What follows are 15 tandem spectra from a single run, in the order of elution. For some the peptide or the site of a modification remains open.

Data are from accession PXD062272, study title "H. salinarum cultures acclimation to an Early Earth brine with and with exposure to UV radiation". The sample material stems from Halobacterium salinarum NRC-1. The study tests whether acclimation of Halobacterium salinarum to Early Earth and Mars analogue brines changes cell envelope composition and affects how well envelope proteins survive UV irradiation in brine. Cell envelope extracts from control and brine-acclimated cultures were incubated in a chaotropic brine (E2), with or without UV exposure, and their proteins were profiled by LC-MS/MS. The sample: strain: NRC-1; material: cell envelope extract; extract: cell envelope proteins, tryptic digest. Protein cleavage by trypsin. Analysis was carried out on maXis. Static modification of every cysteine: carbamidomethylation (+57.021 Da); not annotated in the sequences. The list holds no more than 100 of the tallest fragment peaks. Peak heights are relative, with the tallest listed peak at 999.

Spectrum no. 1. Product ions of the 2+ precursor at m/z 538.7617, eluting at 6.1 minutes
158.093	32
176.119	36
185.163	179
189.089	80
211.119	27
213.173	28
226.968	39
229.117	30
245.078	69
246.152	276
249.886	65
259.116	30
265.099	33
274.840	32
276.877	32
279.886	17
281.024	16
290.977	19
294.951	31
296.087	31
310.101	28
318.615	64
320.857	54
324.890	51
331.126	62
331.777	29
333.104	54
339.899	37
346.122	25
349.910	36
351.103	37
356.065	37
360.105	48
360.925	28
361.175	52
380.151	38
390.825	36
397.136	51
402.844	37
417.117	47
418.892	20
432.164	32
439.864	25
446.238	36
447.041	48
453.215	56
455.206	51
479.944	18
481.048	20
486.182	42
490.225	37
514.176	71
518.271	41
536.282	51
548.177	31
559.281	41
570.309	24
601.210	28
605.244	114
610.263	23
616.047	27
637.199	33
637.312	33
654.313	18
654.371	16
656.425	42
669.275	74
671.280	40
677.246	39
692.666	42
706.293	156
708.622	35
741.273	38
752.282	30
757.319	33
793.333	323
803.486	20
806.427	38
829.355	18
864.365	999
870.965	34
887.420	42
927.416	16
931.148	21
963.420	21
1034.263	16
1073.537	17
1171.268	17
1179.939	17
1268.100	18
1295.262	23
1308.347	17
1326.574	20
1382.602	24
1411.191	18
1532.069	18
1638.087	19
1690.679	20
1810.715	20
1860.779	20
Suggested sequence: IVASTDEDAR
P(correct): 99%
Other possibilities: none
Source protein: Transducer protein CosT (cosT, Q9HP84) | Residues: 148-157 | Organism: Halobacterium salinarum
Matched peaks:
y(1)-NH3: 158.09
a(2): 185.16
y(2): 246.15
internal TDE: 346.12
y(3): 361.18
y(4): 490.23
y(5): 605.24
y(6): 706.29
y(7): 793.33
y(8): 864.37
y(9): 963.42

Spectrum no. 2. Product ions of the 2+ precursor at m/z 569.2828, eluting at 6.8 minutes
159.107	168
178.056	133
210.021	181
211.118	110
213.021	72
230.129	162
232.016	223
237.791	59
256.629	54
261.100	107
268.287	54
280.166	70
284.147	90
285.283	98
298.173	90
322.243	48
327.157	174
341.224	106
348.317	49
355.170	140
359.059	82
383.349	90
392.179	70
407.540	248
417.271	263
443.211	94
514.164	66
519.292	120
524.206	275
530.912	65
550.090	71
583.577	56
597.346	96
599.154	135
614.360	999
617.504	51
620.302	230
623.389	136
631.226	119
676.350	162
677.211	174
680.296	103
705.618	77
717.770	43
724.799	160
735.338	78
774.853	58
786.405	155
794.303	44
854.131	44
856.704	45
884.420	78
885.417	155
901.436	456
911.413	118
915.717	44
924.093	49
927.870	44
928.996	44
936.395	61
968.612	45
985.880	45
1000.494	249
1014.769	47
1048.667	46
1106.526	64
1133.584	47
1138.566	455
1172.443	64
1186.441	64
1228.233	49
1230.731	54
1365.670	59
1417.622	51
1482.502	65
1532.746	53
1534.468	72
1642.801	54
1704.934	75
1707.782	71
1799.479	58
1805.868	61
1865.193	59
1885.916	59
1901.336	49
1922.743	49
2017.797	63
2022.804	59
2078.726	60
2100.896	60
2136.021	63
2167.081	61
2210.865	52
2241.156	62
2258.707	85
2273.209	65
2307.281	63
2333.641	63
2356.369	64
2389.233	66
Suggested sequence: HVDGDPSLAAR
P(correct): 90%
Other possibilities: none
Source protein: Uncharacterized protein (VNG_0992H, Q9HQV2) | Residues: 96-106 | Organism: Halobacterium salinarum
Matched peaks:
internal PSL-H2O: 280.17
internal PSL: 298.17
b(5): 524.21
y(6): 614.36
y(8): 786.41
y(9)-NH3: 884.42
y(9): 901.44
y(10): 1000.49

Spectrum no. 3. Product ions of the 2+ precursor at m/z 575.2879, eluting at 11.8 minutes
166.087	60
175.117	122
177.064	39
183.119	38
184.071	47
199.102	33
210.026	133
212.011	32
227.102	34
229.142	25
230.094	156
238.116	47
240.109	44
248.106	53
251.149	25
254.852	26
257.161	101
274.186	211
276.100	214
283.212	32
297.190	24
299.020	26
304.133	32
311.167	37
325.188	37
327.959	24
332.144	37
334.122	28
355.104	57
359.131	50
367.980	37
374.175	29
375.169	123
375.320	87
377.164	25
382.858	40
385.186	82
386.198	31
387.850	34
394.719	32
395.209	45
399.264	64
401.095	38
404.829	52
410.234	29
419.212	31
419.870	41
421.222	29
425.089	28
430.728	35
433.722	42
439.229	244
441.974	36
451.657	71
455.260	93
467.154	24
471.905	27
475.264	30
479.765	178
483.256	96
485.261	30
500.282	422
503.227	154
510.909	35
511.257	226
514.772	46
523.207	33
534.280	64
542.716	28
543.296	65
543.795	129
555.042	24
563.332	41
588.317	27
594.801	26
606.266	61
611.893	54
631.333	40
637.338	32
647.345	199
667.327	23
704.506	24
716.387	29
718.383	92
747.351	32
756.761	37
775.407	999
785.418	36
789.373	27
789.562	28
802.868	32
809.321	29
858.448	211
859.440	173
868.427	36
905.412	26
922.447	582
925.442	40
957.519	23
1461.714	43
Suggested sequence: GAVM[+15.9949]GAFPEVR
P(correct): 99%
Other possibilities: none
Source protein: ABC-type transport system periplasmic substrate-binding protein (Probable substrateglycerol-3-phosphate) (ugpB, Q9HHQ8) | Residues: 410-420 | Organism: Halobacterium salinarum
Matched peaks:
y(1): 175.12
internal PE: 227.10
y(2)-NH3: 257.16
y(2): 274.19
internal M[+15.9949]GA: 276.10
internal VM[+15.9949]G: 304.13
b(4): 375.17
y(3)-NH3: 386.20
b(6)-CH4SO: 439.23
y(4)-NH3: 483.26
y(4): 500.28
b(6): 503.23
y(9)²⁺: 511.26
y(5): 647.35
y(6): 718.38
b(8): 747.35
y(7): 775.41
y(8)-CH4SO: 858.45
y(8)-NH3: 905.41
y(8): 922.45

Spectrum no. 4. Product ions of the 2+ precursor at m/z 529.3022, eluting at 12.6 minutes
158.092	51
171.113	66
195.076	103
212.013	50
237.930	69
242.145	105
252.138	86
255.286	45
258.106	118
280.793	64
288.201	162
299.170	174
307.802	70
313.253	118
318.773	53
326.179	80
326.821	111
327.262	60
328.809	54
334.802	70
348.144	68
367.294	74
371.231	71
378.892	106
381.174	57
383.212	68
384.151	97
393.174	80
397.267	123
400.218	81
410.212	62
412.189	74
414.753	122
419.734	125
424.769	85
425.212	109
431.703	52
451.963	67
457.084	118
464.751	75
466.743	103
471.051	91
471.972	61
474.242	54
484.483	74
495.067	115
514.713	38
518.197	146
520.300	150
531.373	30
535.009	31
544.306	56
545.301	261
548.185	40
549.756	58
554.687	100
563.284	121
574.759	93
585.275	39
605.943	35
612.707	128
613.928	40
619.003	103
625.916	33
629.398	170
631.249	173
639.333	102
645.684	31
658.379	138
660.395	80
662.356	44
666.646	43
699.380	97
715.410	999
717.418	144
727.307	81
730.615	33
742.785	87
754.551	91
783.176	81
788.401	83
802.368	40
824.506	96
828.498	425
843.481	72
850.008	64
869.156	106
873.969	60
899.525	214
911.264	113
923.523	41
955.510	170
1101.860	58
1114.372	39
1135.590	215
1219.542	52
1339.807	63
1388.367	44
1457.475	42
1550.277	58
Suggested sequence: SAAIGIQELR
P(correct): 99%
Other possibilities: none
Source protein: Halocyanin HcpA (hcpA, Q9HPH3) | Residues: 240-249 | Organism: Halobacterium salinarum
Matched peaks:
y(1)-NH3: 158.09
y(2): 288.20
internal GIQ: 299.17
b(5): 400.22
y(7)²⁺: 414.75
parent-H2O²⁺: 520.30
y(4): 545.30
y(5): 658.38
y(6): 715.41
y(7): 828.50
y(8): 899.53

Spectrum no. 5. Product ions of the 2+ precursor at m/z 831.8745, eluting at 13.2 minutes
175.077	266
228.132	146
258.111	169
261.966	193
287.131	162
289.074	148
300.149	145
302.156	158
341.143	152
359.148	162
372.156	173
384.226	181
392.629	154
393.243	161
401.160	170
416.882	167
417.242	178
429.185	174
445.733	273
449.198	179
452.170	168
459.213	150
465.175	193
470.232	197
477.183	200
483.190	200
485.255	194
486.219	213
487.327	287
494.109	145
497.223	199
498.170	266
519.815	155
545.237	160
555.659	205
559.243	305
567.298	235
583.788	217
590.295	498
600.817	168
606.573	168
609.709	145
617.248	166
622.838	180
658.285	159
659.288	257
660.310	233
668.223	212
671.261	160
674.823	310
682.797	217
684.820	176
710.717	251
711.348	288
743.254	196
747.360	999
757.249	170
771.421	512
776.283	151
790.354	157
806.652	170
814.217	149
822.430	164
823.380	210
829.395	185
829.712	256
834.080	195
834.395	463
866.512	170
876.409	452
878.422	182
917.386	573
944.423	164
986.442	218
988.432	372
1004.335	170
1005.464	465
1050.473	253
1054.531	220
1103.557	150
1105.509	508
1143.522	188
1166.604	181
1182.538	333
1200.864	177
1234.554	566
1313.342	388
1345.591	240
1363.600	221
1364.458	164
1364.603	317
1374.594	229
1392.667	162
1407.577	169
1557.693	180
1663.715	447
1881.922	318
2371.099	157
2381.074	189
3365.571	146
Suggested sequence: DLAEETQESAGDIER
P(correct): 99%
Other possibilities: none
Source protein: Transducer protein CosT (cosT, Q9HP84) | Residues: 658-672 | Organism: Halobacterium salinarum
Matched peaks:
y(2)-NH3: 287.13
y(3): 417.24
b(6): 659.29
y(7): 747.36
y(8): 876.41
y(9)-H2O: 986.44
y(10): 1105.51
y(11): 1234.55
y(12)-H2O: 1345.59
y(12): 1363.60
y(12) isotope: 1364.60

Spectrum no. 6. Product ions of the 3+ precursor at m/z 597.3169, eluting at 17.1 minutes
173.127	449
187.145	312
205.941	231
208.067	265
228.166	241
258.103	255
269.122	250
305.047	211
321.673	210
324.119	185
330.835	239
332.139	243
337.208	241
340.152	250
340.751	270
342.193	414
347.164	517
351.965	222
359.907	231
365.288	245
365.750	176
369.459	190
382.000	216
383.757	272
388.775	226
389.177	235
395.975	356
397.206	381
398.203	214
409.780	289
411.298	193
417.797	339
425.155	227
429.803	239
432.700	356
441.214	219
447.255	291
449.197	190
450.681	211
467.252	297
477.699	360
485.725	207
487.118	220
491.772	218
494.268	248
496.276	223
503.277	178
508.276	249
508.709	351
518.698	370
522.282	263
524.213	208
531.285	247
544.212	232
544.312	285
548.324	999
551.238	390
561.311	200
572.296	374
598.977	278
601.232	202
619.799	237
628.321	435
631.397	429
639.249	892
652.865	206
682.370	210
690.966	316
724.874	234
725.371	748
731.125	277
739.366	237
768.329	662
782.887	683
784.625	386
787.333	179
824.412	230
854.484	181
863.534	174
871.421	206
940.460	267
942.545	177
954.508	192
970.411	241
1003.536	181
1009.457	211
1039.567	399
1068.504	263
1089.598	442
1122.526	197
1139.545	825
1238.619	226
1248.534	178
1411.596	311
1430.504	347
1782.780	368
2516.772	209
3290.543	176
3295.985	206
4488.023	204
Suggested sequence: LLDPLVAGEAEHVVGDR
P(correct): 90%
Other possibilities: none
Source protein: Dolichyl-phosphate glucosyltransferase AglJ (gtl, Q9HQQ6) | Residues: 99-115 | Organism: Halobacterium salinarum
Matched peaks:
y(3): 347.16
y(7)-H2O²⁺: 397.21
y(12)²⁺: 619.80
y(6): 682.37
y(14)²⁺: 724.87
y(10): 1068.50
y(11)-NH3: 1122.53
y(11): 1139.55
y(12): 1238.62

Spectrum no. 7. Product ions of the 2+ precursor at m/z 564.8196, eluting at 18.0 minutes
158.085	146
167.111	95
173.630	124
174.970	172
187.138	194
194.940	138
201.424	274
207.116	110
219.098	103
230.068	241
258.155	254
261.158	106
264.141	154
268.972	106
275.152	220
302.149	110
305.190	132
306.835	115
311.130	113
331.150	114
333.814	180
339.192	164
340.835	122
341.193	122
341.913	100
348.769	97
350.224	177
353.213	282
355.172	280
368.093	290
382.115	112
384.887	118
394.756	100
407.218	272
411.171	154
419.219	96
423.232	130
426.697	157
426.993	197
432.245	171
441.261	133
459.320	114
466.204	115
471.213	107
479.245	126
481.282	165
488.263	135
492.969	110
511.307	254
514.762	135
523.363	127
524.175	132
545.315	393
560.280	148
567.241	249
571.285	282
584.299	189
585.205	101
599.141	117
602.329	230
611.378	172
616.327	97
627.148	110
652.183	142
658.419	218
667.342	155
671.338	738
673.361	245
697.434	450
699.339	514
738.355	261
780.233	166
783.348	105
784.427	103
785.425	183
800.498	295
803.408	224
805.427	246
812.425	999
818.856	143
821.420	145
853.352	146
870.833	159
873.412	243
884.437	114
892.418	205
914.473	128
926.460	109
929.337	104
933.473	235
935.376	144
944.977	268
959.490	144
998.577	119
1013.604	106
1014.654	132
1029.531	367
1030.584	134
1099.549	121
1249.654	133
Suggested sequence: DNVAAIIIGSR
P(correct): 90%
Other possibilities: none
Source protein: Cell surface glycoprotein (csg, P0DME1) | Residues: 572-582 | Organism: Halobacterium salinarum
Matched peaks:
b(3)-H2O: 311.13
b(5): 471.21
b(6): 584.30
y(6): 658.42
y(8): 800.50
y(10): 1013.60

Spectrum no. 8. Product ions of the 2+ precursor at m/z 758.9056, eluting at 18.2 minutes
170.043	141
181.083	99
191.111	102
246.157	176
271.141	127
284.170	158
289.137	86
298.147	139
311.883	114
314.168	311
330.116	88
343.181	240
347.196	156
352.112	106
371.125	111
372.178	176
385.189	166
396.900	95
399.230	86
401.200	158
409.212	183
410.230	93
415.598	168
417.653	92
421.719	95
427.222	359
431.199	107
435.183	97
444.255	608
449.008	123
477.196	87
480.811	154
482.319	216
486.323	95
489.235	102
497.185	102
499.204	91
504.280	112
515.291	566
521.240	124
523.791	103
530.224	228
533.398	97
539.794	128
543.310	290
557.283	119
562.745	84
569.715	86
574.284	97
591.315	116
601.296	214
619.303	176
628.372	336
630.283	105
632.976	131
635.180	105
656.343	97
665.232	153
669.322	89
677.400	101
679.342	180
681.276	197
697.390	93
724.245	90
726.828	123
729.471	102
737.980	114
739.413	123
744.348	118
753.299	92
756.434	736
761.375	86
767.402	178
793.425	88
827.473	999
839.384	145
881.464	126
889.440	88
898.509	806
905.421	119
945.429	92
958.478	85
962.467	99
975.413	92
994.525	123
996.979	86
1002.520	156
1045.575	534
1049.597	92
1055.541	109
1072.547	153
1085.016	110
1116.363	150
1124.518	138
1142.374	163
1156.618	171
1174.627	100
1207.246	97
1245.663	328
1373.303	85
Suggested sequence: SALAEFAAQIAPTAR
P(correct): 99%
Other possibilities: none
Source protein: Cytochrome-like protein (fbr, P82857) | Residues: 479-493 | Organism: Halobacterium salinarum
Matched peaks:
y(2): 246.16
internal AAQ: 271.14
internal LAE: 314.17
y(4)-NH3: 427.22
y(4): 444.26
y(5): 515.29
a(6): 591.32
b(6)-H2O: 601.30
b(6): 619.30
y(6): 628.37
y(7)-NH3: 739.41
y(7): 756.43
b(8): 761.38
y(8): 827.47
b(9): 889.44
y(9): 898.51
b(10): 1002.52
y(10): 1045.58
b(11)-H2O: 1055.54
y(11)-H2O: 1156.62
y(11): 1174.63
y(12): 1245.66

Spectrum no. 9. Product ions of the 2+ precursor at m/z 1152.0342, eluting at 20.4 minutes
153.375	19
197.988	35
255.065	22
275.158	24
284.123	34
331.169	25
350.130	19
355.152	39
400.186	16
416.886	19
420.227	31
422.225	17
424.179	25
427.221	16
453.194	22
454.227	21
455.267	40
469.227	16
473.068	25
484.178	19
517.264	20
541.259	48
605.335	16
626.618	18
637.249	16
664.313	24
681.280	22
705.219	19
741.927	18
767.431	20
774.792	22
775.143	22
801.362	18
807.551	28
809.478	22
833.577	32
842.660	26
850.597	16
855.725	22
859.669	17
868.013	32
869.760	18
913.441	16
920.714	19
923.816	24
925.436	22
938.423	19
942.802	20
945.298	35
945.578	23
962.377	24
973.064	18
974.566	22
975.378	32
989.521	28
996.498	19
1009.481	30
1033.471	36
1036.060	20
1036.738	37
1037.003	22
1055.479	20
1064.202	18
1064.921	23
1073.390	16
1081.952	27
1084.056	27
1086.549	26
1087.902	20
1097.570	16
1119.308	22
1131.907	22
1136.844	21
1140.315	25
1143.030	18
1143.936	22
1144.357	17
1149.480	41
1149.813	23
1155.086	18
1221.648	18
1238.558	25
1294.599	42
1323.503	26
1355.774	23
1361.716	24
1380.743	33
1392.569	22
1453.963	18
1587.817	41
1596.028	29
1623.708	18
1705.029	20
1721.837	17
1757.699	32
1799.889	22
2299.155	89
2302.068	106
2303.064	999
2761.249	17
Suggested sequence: VPADASPEEIGPSEIEDFSWK
P(correct): 60%
Other possibilities: none
Matched peaks:
y(3): 420.23
b(5): 454.23
b(6): 541.26
y(5)-H2O: 664.31
y(16)²⁺: 925.44
b(10): 1009.48
parent-H2O²⁺: 1143.03
y(11): 1294.60
parent: 2303.06

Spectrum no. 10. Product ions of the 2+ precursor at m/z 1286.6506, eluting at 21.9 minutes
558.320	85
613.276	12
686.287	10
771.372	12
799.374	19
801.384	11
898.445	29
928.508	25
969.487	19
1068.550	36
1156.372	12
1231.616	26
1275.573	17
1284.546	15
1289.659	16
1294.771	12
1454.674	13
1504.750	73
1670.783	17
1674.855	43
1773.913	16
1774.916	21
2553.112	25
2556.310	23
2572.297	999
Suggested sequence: LGLEDDGVVAVYGDQLGAEIPQSVK
P(correct): 90%
Other possibilities: none
Source protein: ABC-type transport system periplasmicsubstrate-binding protein (Probable substrate sugar) (tsgA, Q9HR20) | Residues: 304-328 | Organism: Halobacterium salinarum
Matched peaks:
y(5): 558.32
b(8): 799.37
b(9): 898.45
y(9): 928.51
b(10): 969.49
b(11): 1068.55
b(12): 1231.62
y(14): 1504.75
y(16): 1674.86
y(17): 1773.91
y(17) isotope: 1774.92
parent: 2572.30

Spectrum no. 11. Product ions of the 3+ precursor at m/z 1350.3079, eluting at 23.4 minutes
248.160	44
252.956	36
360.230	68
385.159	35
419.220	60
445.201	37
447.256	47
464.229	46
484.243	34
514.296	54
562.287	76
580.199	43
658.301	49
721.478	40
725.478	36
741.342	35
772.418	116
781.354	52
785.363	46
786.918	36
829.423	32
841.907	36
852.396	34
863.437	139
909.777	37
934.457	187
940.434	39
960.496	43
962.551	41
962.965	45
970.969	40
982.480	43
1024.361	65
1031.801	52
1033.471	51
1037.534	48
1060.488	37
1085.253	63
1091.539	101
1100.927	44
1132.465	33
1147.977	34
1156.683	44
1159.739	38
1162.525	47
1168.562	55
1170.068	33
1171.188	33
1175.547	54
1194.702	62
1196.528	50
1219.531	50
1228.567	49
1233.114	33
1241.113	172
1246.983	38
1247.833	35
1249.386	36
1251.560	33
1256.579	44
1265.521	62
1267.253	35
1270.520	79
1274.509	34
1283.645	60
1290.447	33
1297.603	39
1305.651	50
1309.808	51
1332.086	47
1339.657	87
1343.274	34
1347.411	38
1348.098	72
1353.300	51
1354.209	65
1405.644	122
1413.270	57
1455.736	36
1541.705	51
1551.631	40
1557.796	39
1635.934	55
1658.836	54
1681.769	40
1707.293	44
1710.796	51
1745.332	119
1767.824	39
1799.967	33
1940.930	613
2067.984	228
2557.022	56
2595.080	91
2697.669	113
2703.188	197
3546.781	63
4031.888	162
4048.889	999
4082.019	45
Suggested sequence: LFVSDPLSTSDDGAYLGELQPGETTTATFTASADSAAITK
P(correct): 90%
Other possibilities: none
Source protein: CARDB domain-containing protein (VNG_1475C, Q9HPT8) | Residues: 451-490 | Organism: Halobacterium salinarum
Matched peaks:
y(2): 248.16
b(3): 360.23
b(4): 447.26
b(5): 562.29
b(7): 772.42
y(17)²⁺: 829.42
y(9): 863.44
b(9): 960.50
y(20)²⁺: 970.97
y(22)²⁺: 1091.54
y(24)-H2O²⁺: 1175.55
y(25)²⁺: 1241.11
y(13): 1283.65
b(14): 1405.64
y(15): 1455.74
b(16): 1681.77
y(20): 1940.93
parent: 4048.89

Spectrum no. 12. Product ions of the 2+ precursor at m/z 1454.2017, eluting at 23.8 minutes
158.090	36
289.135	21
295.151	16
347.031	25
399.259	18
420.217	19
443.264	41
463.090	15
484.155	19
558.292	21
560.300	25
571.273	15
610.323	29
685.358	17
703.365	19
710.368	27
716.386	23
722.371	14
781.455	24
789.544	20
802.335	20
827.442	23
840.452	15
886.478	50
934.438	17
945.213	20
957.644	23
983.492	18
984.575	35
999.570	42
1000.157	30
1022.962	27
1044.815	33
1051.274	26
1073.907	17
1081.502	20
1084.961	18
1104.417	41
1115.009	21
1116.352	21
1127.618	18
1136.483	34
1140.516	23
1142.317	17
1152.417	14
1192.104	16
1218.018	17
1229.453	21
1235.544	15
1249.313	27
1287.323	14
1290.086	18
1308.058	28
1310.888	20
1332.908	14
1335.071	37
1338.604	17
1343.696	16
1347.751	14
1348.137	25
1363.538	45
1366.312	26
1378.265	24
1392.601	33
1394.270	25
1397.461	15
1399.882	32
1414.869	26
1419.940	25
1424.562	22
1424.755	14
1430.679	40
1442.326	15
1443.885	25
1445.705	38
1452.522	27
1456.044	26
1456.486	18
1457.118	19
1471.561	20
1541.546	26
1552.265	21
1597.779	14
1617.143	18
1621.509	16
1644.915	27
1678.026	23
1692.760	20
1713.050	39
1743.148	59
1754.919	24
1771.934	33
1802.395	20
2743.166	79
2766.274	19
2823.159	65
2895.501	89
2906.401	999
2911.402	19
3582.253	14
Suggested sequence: LTGSELTALLESQVETVGDDGAYDPQAK
P(correct): 90%
Other possibilities: none
Source protein: 5'-nucleotidase family hydrolase (ush, Q9HPZ0) | Residues: 404-431 | Organism: Halobacterium salinarum
Matched peaks:
y(4): 443.26
y(5): 558.29
b(9): 886.48
b(10): 999.57
y(11): 1136.48
y(12): 1235.54
y(26)-NH3²⁺: 1338.60
b(13): 1343.70
b(14)-H2O: 1424.76
parent-NH3²⁺: 1445.71
y(16): 1692.76
b(17)-NH3: 1754.92
b(17): 1771.93

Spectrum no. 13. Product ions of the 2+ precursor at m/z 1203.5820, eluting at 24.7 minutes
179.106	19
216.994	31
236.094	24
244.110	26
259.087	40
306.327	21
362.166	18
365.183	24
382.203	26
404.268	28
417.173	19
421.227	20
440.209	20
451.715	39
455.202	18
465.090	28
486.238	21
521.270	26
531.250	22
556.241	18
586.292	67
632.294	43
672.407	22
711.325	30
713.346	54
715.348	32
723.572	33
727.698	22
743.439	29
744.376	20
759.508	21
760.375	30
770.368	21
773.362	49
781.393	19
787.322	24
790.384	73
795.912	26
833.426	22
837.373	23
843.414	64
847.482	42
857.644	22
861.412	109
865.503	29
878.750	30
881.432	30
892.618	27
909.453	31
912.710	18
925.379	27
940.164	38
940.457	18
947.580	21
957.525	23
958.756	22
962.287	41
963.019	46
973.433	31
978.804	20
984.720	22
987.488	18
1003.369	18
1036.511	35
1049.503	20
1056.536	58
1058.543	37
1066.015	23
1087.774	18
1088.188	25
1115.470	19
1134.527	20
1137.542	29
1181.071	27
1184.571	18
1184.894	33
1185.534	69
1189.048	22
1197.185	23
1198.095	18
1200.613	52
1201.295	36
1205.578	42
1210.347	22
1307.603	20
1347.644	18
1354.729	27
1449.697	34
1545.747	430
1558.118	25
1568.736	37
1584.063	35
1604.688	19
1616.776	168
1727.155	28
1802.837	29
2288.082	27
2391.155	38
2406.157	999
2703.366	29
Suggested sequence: FQGTLGWAPTYGAFQGFVTAMR
P(correct): 90%
Other possibilities: none
Source protein: ABC-type transport system periplasmicsubstrate-binding protein (ibp, Q9HR04) | Residues: 203-224 | Organism: Halobacterium salinarum
Matched peaks:
internal PTY: 362.17
b(4)-NH3: 417.17
b(6)-H2O: 586.29
b(7)-NH3: 773.36
y(7): 781.39
b(7): 790.38
a(8): 833.43
b(8)-H2O: 843.41
b(8): 861.41
y(8): 909.45
b(9)-H2O: 940.46
y(9): 1056.54
y(20)²⁺: 1066.02
y(11): 1184.57
b(11)-NH3: 1205.58
y(12): 1347.64
y(14): 1545.75
y(15): 1616.78
y(16): 1802.84
parent: 2406.16

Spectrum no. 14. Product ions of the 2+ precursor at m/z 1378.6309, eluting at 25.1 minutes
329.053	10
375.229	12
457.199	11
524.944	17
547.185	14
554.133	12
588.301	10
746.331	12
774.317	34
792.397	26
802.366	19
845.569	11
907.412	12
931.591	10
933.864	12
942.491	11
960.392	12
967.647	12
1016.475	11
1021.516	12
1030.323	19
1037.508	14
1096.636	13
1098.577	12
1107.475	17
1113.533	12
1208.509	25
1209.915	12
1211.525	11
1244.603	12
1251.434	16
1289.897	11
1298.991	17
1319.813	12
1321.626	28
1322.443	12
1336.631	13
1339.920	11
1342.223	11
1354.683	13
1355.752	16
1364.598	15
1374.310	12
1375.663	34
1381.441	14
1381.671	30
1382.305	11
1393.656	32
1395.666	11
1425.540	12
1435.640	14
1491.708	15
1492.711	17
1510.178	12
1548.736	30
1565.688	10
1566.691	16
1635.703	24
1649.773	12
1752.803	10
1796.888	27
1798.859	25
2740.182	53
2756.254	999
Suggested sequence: GSNASDELWFTGVAEATIDDYEPIR
P(correct): 90%
Other possibilities: none
Source protein: ABC-type transport system periplasmic substrate-binding protein (Probable substratephosphate/phosphonate) (hpb, Q9HNI7) | Residues: 284-308 | Organism: Halobacterium salinarum
Matched peaks:
b(8): 774.32
y(6): 792.40
y(7): 907.41
b(9): 960.39
b(10): 1107.48
b(11): 1208.51
y(11): 1321.63
b(13): 1364.60
y(12)-NH3: 1375.66
b(14): 1435.64
y(13): 1491.71
y(13) isotope: 1492.71
y(14): 1548.74
b(16): 1635.70
y(15): 1649.77
y(16): 1796.89
parent: 2756.25

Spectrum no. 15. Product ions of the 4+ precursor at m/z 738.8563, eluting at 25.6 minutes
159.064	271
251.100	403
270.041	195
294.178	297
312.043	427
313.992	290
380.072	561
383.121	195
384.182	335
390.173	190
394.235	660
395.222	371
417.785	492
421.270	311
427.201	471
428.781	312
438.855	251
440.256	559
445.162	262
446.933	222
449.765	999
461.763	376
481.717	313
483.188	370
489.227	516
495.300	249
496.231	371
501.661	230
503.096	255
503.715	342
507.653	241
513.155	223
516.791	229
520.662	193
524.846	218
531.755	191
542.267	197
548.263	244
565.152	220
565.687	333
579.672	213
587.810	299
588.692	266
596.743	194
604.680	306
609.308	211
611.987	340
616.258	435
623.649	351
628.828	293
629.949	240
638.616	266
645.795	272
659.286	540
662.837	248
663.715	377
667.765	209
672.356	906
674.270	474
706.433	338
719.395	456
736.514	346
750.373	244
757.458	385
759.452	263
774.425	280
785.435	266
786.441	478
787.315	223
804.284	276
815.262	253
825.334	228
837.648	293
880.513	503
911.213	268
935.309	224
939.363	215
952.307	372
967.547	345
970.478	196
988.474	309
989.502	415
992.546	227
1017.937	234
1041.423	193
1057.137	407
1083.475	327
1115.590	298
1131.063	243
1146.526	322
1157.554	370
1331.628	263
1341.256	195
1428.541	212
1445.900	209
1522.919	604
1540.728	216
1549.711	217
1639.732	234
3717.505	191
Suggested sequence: TEITNLLITDYETNDDLSEYTLTFK
P(correct): 60%
Other possibilities: none
Matched peaks:
y(2): 294.18
y(3): 395.22
b(6): 672.36
b(7): 785.44
b(8)-H2O: 880.51
y(8)-H2O: 970.48
y(8): 988.47
y(11): 1331.63